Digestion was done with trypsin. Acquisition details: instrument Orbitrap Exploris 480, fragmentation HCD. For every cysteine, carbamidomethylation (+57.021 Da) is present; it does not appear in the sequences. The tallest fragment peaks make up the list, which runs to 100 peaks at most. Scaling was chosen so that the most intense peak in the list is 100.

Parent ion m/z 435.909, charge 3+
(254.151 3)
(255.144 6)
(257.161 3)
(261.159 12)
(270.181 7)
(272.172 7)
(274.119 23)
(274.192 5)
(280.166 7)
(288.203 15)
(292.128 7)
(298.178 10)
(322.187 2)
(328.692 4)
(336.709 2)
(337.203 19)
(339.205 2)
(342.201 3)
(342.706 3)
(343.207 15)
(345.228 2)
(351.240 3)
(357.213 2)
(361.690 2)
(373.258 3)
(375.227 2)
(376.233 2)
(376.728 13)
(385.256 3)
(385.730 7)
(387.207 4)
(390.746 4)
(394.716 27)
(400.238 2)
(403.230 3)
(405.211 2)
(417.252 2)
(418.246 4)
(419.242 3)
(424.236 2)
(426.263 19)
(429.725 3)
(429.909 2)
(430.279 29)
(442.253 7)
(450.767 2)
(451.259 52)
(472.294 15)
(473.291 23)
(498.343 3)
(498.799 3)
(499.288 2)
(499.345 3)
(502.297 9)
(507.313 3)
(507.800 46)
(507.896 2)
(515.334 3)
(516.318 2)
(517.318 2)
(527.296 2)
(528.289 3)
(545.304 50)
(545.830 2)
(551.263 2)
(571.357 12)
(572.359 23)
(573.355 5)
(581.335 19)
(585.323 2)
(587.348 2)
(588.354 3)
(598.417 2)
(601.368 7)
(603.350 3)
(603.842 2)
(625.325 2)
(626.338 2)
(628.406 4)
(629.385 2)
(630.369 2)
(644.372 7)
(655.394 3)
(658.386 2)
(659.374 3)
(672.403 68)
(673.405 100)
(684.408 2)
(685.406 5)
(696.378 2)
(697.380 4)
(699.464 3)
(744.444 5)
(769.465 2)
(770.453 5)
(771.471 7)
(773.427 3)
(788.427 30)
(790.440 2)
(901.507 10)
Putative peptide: GSFLIDKN(deam)GVVR
Estimated confidence: 99%
Share of listed intensity explained: 52%
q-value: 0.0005
Observed mass: 1304.705 Da
Residues whose order the peaks leave open: G1-S2, V10-R12
Ion assignments: 373.258 y3 | 430.279 y4 | 545.304 y5 | 673.405 y6 | 337.203 y6 2+ | 788.427 y7 | 394.716 y7 2+ | 901.507 y8 | 451.259 y8 2+ | 507.800 y9 2+ | 581.335 y10 2+ | 292.128 b3 | 405.211 b4 | 257.161 y2-NH3 | 328.692 y6-NH3 2+ | 442.253 y8-H2O 2+ | 498.799 y9-H2O 2+ | 499.288 y9-NH3 2+ | 274.119 b3-H2O | 387.207 b4-H2O | 429.725 b8-H2O 2+ | 429.909 p-H2O 3+ | 261.159 FL internal | 342.201 LID internal | 357.213 IDK internal